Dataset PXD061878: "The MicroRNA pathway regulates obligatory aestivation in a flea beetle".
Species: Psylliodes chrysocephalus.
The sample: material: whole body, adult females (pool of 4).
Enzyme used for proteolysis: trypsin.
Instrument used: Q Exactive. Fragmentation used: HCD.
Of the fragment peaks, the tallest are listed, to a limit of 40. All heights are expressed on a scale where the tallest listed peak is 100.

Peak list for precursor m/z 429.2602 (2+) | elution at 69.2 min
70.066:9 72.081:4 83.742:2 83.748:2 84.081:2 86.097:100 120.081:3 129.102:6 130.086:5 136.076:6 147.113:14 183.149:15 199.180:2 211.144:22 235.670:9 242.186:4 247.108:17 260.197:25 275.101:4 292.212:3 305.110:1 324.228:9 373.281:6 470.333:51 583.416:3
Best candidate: (-17.03)-QYLPIIK (prob. 99%)
Monoisotopic mass: 856.5058 Da
Mass error: +0.0 ppm
Share of listed intensity explained: 96%
Bonds covered: 5 of 6
Neutral mass: 856.506 Da
Ion assignments:
imm. P: 70.066
imm. K-NH3: 84.081
imm. L/I: 86.097
y1-H2O: 129.102
y1-NH3: 130.086
imm. Y: 136.076
y1: 147.113
internal-LP-CO: 183.149
internal-LP: 211.144
y4++: 235.670
y2-H2O: 242.186
a2: 247.108
y2: 260.197
b2: 275.101
y5++: 292.212
internal-LPI: 324.228
y3: 373.281
y4: 470.333
y5: 583.416